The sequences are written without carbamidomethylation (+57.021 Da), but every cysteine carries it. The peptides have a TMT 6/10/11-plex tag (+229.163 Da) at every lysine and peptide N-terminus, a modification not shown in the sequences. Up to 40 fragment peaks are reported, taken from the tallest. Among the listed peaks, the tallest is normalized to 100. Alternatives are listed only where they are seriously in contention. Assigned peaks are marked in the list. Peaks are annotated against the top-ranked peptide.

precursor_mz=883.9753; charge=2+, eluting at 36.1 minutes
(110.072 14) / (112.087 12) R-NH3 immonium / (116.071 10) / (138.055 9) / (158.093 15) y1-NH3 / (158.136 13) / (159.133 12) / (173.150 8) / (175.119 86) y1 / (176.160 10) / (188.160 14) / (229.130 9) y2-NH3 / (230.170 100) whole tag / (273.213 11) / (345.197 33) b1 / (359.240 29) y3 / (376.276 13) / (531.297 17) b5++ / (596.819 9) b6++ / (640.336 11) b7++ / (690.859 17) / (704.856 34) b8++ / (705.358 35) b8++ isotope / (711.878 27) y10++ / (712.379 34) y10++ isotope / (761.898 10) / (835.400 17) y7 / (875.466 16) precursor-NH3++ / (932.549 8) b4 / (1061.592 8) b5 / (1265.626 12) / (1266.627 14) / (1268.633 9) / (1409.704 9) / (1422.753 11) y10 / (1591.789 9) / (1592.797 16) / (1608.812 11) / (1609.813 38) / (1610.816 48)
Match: DTKEEMSELAR
Match confidence: secure
Lower-ranked matches: none close
PTMs: only the fixed ones
Elemental formula: C68[13C]8H129N17[15N]2O26S
Theoretical neutral mass: 1765.9286 Da
Precursor error: +4.2 ppm
Share of listed intensity explained: 62%
Cleavages seen: 7 of 10
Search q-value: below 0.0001
Species: Mus musculus
Observed mass: 1765.936 Da
Residues the ladder does not order: T2-E4, L9-A10

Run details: Sample source (organism): Mus musculus. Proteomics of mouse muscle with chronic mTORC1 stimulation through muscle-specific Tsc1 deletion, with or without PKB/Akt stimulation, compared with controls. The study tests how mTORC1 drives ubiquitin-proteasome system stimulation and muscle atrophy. Experimental condition: material: skeletal muscle. The sample was digested using trypsin. MS used: Q Exactive HF.